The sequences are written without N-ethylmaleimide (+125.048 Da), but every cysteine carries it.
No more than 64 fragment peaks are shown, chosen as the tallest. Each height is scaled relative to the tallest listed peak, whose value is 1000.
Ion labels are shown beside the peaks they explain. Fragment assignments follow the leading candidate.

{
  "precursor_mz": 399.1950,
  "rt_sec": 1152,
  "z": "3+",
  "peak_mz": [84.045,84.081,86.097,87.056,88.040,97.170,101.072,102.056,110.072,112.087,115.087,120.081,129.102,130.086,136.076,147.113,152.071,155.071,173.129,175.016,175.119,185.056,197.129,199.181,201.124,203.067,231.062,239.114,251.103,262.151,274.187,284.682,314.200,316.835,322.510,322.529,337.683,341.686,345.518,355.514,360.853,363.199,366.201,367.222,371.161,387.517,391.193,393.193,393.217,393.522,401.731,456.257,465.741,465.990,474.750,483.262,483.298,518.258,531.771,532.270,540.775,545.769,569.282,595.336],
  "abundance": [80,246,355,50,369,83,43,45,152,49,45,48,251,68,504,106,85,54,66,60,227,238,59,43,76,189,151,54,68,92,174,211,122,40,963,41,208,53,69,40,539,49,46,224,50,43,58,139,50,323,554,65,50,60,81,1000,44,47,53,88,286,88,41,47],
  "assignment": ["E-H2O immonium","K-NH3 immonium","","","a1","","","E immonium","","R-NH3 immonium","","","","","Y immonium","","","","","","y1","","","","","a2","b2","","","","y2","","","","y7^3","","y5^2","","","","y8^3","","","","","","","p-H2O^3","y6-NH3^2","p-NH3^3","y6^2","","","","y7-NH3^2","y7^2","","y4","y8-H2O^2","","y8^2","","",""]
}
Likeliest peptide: DDYKRDEVR [0.99]
Modifications: none
Chemical formula: C49H78N16O19
Calculated mass: 1194.5629 Da
Bond coverage: 7 of 8
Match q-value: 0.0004
Protein's organism: Drosophila melanogaster
Stretches of unproven order: D6-E7

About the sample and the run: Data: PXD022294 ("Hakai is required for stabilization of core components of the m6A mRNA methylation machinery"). Organism of origin: Drosophila melanogaster. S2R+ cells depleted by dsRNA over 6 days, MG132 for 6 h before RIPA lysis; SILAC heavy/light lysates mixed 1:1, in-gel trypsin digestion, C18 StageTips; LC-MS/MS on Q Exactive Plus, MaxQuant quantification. The digesting enzyme was trypsin. The instrument in this experiment was Q Exactive Plus; ions were fragmented by HCD.